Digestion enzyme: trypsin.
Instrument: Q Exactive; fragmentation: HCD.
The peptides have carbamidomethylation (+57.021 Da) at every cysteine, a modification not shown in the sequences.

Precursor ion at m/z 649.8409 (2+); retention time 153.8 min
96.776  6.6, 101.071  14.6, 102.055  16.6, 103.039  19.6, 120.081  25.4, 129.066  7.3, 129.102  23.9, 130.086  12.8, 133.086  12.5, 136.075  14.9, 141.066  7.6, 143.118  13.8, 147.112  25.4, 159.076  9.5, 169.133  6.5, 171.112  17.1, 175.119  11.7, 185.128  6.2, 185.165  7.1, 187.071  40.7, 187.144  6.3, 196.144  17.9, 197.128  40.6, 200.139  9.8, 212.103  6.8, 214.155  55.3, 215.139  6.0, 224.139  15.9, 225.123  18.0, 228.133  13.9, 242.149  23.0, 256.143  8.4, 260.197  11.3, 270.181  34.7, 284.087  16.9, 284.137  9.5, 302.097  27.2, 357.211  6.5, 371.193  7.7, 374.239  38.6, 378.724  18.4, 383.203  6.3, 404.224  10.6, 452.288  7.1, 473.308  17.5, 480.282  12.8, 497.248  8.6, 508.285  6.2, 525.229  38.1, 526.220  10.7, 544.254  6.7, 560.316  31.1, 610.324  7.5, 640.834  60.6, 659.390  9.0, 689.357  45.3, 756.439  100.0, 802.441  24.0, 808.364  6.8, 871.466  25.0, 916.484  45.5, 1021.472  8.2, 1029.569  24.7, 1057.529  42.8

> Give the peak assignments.
147.112: y1+
260.197: y2+
374.239: y3+
473.308: y4+
659.390: y5+
756.439: y6+
378.724: y6++
871.466: y7+
1057.529: y9+
242.149: b2+
129.102: y1-H2O+
130.086: y1-NH3+
357.211: y3-NH3+
224.139: b2-H2O+
225.123: b2-NH3+
525.229: b5-H2O+
808.364: b7-H2O+
1021.472: b9-H2O+
101.071: a1+
214.155: a2+
640.834: parent-H2O++
143.118: internal LG-CO
159.076: internal GE-CO
171.112: internal LG
187.071: internal GE
200.139: internal NI-CO
228.133: internal NI
256.143: internal PW-CO
284.087: internal GED-H2O
284.137: internal PW
302.097: internal GED
497.248: internal PWVN
102.055: Imm-E

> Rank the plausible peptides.
* QLGEDPWVNIK (very strong)